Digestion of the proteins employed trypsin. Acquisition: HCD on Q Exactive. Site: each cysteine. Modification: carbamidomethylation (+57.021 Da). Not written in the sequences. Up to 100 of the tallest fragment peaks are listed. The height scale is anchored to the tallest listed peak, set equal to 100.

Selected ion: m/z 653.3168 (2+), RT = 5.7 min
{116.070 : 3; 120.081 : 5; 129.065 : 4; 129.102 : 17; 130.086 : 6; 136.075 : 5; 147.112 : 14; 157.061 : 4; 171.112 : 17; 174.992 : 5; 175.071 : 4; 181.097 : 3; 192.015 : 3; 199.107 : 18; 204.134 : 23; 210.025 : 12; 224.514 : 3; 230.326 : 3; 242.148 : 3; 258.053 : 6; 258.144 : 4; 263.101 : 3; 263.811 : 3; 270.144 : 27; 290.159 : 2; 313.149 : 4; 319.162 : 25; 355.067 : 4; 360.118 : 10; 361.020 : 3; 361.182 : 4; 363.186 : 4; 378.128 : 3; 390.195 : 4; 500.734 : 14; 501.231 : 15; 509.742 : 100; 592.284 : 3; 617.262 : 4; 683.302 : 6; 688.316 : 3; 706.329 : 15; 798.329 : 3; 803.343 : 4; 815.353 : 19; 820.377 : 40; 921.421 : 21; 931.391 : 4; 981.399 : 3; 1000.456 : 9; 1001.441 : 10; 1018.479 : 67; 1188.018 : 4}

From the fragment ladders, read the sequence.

From precursor m/z 653.3168 and charge 2+, the neutral mass comes to 1304.619 Da.

In the y series, reading runs from the C-terminus and begins at water plus a proton (19.018):
y1 147.112: +128.094 = K
y2 204.134: +57.022 = G
y3 319.162: +115.028 = possibly D
y4 390.195: +71.033 = A
y6 592.284: +202.089 = a gap that could be A + M, or T + T
y ion 706.329: +114.045 = possibly N, or G + G
y ion 820.377: +114.048 = N
y ion 921.421: +101.044 = T
y ion 1018.479: +97.058 = P
Last y -> MH+ (whole peptide): 287.15 = a gap that could be M + R

Partial sequence: <287.15>PTN<114.045><202.089>A<115.028>GK.

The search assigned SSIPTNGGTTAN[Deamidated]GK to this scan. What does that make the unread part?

287.15 Da is SSI, whose residues add up to 287.148.
114.045 Da is GG, whose residues add up to 114.043.
202.089 Da is TT, whose residues add up to 202.095.
115.028 Da is N[Deamidated], whose residues add up to 115.027.
The whole peptide comes to 1304.621 Da, against 1304.619 measured.

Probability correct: 99%
Peak labels: 147.112 -> y1+, 204.134 -> y2+, 319.162 -> y3+, 390.195 -> y4+, 592.284 -> y6+, 706.329 -> y8+, 820.377 -> y9+, 921.421 -> y10+, 1018.479 -> y11+, 509.742 -> y11++, 175.071 -> b2+, 129.102 -> y1-H2O+, 130.086 -> y1-NH3+, 688.316 -> y8-H2O+, 803.343 -> y9-NH3+, 1000.456 -> y11-H2O+, 1001.441 -> y11-NH3+, 500.734 -> y11-H2O++, 501.231 -> y11-NH3++, 157.061 -> b2-H2O+, 270.144 -> b3-H2O+, 171.112 -> int. PT-CO, 181.097 -> int. PT-H2O, 199.107 -> int. PT, 313.149 -> int. PTN